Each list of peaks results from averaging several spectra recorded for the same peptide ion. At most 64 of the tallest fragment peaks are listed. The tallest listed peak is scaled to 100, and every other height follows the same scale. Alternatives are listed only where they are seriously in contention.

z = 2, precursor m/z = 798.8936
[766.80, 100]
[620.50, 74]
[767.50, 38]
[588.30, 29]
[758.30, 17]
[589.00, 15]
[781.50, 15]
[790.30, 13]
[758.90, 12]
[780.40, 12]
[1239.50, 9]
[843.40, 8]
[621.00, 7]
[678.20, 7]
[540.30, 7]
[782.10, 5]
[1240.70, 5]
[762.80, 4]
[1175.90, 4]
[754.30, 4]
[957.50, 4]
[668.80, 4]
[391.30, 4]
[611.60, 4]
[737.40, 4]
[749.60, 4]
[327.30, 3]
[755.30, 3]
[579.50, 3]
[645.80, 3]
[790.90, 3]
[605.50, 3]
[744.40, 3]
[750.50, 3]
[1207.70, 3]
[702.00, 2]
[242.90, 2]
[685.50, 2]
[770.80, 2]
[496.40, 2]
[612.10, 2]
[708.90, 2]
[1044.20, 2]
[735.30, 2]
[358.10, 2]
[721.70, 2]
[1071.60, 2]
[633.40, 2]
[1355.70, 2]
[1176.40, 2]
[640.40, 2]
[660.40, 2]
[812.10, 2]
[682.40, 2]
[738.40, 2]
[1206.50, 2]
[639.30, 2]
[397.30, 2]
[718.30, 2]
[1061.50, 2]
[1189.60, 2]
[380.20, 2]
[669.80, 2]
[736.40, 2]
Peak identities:
391.30,y3
843.40,y7
957.50,y8
1239.50,y11
620.50,y11²⁺
242.90,b2
754.30,b7
737.40,b7-NH3
738.40,b7-NH3 13C
1240.70,y11 13C
Peptide matches:
- NQDPANNPLNKPM[Oxidation]K | very high, 99%
Modified residues: oxidation on M13
Chemical formula: C66H109N21O23S
Theoretical neutral mass: 1595.7726 Da
Intensity explained: 23%
From protein: Upstream activation factor subunit spp27 (spp27, O74503)
Residues: 109-122
Order not fixed by the main ion series: N1-Q2, P4-N6, P8-K11, P12-K14

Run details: The sample originates from Schizosaccharomyces pombe. Fragmentation method: CID. The fragment scans are low resolution (about ±0.5 m/z).